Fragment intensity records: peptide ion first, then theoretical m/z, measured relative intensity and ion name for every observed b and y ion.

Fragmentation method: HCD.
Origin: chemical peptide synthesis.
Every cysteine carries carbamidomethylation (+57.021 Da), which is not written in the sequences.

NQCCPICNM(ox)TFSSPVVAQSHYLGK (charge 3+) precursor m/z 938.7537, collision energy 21
147.113|5(y1)  204.134|22(y2)  243.109|72(b2)  317.218|13(y3)  403.139|41(b3)  452.238|10(y8 2+)
480.282|12(y4)  563.170|47(b4)  599.833|59(y11 2+)  643.349|18(y12 2+)  686.865|17(y13 2+)  704.373|12(y6)
760.399|10(y14 2+)  773.307|22(b6)  832.431|20(y7)  903.468|35(y8)  941.462|20(y17 2+)  1002.537|13(y9)
1021.477|34(y18 2+)  1126.546|100(y20 2+)  1198.658|42(y11)  1206.561|56(y21 2+)  1249.521|37(b21 2+)  1286.576|42(y22 2+)
1372.722|11(y13)

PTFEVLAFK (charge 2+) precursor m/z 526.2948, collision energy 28
147.113|17(y1)  199.108|50(b2)  289.189|3(y5 2+)  294.181|15(y2)  346.176|4(b3)  365.218|14(y3)
427.245|2(y7 2+)  475.219|12(b4)  477.768|2(y8 2+)  478.302|13(y4)  574.287|9(b5)  577.371|14(y5)
687.371|9(b6)  706.413|28(y6)  758.408|7(b7)  853.482|100(y7)  905.477|2(b8)  954.529|72(y8)

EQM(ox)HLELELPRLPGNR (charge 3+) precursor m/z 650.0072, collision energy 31
175.119|13(y1)  258.108|14(b2)  405.144|3(b3)  405.241|3(y7 2+)  443.236|9(y4)  461.783|48(y8 2+)
526.304|13(y9 2+)  582.846|38(y10 2+)  647.367|88(y11 2+)  703.909|100(y12 2+)  772.439|93(y13 2+)  845.956|29(y14 2+)

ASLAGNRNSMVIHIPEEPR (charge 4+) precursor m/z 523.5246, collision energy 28
159.076|19(b2)  175.119|3(y1)  272.172|27(y2)  314.158|14(y5 2+)  401.214|4(y3)  439.230|16(y7 2+)
495.772|5(y8 2+)  514.262|4(b6)  583.634|46(y15 3+)  607.309|100(b17 3+)  607.313|100(y16 3+)  610.826|4(y10 2+)
627.310|100(y5)  645.007|59(y17 3+)  654.342|13(y11 2+)  674.018|23(y18 3+)  676.349|9(b13 2+)  711.364|5(y12 2+)
740.394|16(y6)  874.947|5(y15 2+)  877.453|10(y7)

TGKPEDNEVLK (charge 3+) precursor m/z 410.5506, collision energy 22
147.113|15(y1)  159.076|5(b2)  260.197|8(y2)  301.679|2(y5 2+)  314.650|5(b6 2+)  359.265|13(y3)
371.672|4(b7 2+)  436.193|7(b8 2+)  472.240|16(y8 2+)  485.727|4(b9 2+)  488.308|11(y4)  513.267|2(b5)
536.288|16(y9 2+)  564.798|100(y10 2+)  602.351|5(y5)  628.294|4(b6)  717.378|6(y6)  742.337|4(b7)
871.379|6(b8)  943.473|16(y8)  970.448|4(b9)

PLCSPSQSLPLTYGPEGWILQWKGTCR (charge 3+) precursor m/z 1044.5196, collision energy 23
175.119|8(y1)  211.144|48(b2)  335.150|4(y2)  371.175|85(b3)  458.207|100(b4)  468.229|7(y7 2+)
493.219|34(y4)  524.771|13(y8 2+)  555.260|7(b5)  581.313|5(y9 2+)  621.314|17(y5)  642.292|7(b6)
702.864|17(y11 2+)  770.350|24(b7)  807.393|23(y6)  815.912|21(y13 2+)  844.422|38(y14 2+)  857.382|15(b8)
925.954|19(y15 2+)  935.452|20(y7)  970.466|64(b9)  976.478|18(y16 2+)  1048.536|26(y8)  1081.546|100(y18 2+)
1138.088|13(y19 2+)  1161.620|10(y9)  1180.603|10(b11)  1181.604|25(y20 2+)  1281.651|11(b12)  1289.150|6(y22 2+)
1337.676|52(y23 2+)  1347.699|6(y10)  1381.192|28(y24 2+)  1404.720|4(y11)  1444.714|10(b13)  1461.207|16(y25 2+)
1501.736|4(b14)  1687.837|5(y14)

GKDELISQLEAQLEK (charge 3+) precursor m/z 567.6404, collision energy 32
147.113|12(y1)  186.124|9(b2)  259.153|1(y4 2+)  272.142|1(b5 2+)  276.155|15(y2)  294.671|1(y5 2+)
301.151|8(b3)  328.684|6(b6 2+)  372.200|5(b7 2+)  389.239|24(y3)  415.735|4(y7 2+)  430.193|10(b4)
436.230|2(b8 2+)  479.764|1(y8 2+)  492.772|1(b9 2+)  517.298|14(y4)  523.280|1(y9 2+)  543.277|60(b5)
557.293|1(b10 2+)  588.335|69(y5)  656.361|43(b6)  717.378|100(y6)  743.393|10(b7)  830.462|67(y7)
871.452|28(b8)  958.520|6(y8)  984.536|4(b9)  1045.552|12(y9)  1113.579|1(b10)  1158.636|1(y10)
1312.674|1(b12)

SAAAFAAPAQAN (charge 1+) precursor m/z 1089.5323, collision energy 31
133.061|3(y1)  159.076|1(b2)  204.098|1(y2)  230.114|5(b3)  301.151|8(b4)  332.156|11(y3)
403.194|8(y4)  448.219|8(b5)  500.246|100(y5)  519.256|15(b6)  571.283|19(y6)  590.293|8(b7)
642.321|1(y7)  687.346|1(b8)  758.383|1(b9)  789.389|1(y8)  860.426|1(y9)  886.442|1(b10)
957.479|1(b11)

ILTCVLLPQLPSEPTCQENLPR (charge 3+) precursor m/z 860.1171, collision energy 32
175.119|10(y1)  227.175|34(b2)  272.172|46(y2)  328.223|6(b3)  385.256|18(y3)  488.254|4(b4)
499.299|13(y4)  509.243|5(y8 2+)  557.769|39(y9 2+)  587.322|37(b5)  628.341|10(y5)  700.406|41(b6)
714.333|40(y12 2+)  756.400|10(y6)  770.875|10(y13 2+)  813.490|25(b7)  883.431|13(y15 2+)  916.431|18(y7)
1017.478|14(y8)  1038.602|13(b9)  1114.531|100(y9)  1243.574|8(y10)  1330.606|15(y11)  1427.658|77(y12)
1540.742|8(y13)

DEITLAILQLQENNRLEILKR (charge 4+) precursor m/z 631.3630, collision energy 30
175.119|8(y1)  245.077|85(b2)  265.195|2(y4 2+)  358.161|15(b3)  416.298|2(y3)  459.209|14(b4)
471.604|3(y11 3+)  509.298|5(y12 3+)  521.330|3(y8 2+)  529.382|3(y4)  551.985|4(y13 3+)  572.293|4(b5)
578.352|12(y9 2+)  589.679|21(y14 3+)  627.374|15(y15 3+)  642.873|25(y10 2+)  651.053|17(y16 3+)  658.425|3(y5)
688.748|14(y17 3+)  706.902|66(y11 2+)  722.430|14(y18 3+)  756.414|7(b7)  760.125|6(y19 3+)  763.444|84(y12 2+)
827.473|100(y13 2+)  884.015|99(y14 2+)  940.557|33(y15 2+)  976.076|57(y16 2+)  1032.618|11(y17 2+)  1083.142|3(y18 2+)

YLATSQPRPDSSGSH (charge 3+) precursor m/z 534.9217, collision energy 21
156.077|1(y1)  277.155|18(b2)  300.130|1(y3)  348.192|3(b3)  449.239|1(b4)  459.246|1(b8 2+)
470.218|5(y9 2+)  474.194|1(y5)  534.247|3(y10 2+)  536.271|1(b5)  577.763|6(y11 2+)  628.287|16(y12 2+)
663.805|100(y13 2+)  686.274|1(y7)  720.347|8(y14 2+)  724.344|1(b14 2+)  939.428|1(y9)